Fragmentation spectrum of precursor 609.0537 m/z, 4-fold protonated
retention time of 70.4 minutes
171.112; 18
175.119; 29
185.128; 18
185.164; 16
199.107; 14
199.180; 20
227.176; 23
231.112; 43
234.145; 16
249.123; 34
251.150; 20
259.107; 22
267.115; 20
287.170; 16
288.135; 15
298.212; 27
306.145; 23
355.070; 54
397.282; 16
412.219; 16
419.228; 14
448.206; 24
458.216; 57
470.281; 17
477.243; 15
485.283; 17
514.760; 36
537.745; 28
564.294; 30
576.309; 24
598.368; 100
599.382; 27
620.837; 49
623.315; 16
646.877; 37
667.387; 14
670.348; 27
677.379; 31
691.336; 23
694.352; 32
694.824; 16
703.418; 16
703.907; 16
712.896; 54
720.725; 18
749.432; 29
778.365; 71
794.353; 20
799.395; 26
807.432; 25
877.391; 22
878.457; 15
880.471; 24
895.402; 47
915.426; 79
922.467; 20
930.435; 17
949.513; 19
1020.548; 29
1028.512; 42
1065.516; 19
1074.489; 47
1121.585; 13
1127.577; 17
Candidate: EWIKPIMFSGGIGSMEADHISK (90%)
Chemical formula: C109H169N27O32S2
Calculated monoisotopic mass: 2432.1868 Da
Share of listed intensity explained: 18%
Bonds covered: 6 of 21
Source protein: Phosphoribosylformylglycinamidine synthase (PFAS, O15067)
Precursor neutral mass: 2432.186 Da
Annotated peaks: y2 at 234.15, a2 at 288.14, b8-NH3²⁺ at 514.76, y10²⁺ at 537.75, y6 at 670.35, y14²⁺ at 694.82, b6-H2O at 749.43, y7 at 799.40, b7-H2O at 880.47, y8 at 930.44, b8-NH3 at 1028.51, y10 at 1074.49
Likely interfering peptide: EFGNLHNTVALLVLHSDVSSQR, 4+, precursor 609.82. Ions: y1 at 175.12, y4 at 477.24, y5 at 576.31, y6 at 691.34, y7 at 778.37, y8 at 915.43, y10 at 1127.58

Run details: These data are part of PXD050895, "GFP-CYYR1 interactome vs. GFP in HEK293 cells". The sample is from Homo sapiens. Recorded for this sample: strain: HEK293; material: cell lysate; extract: GFP-Trap affinity pull-down. The peptides result from digestion with trypsin. The instrument in this experiment was Q Exactive HF-X; ions were fragmented by HCD.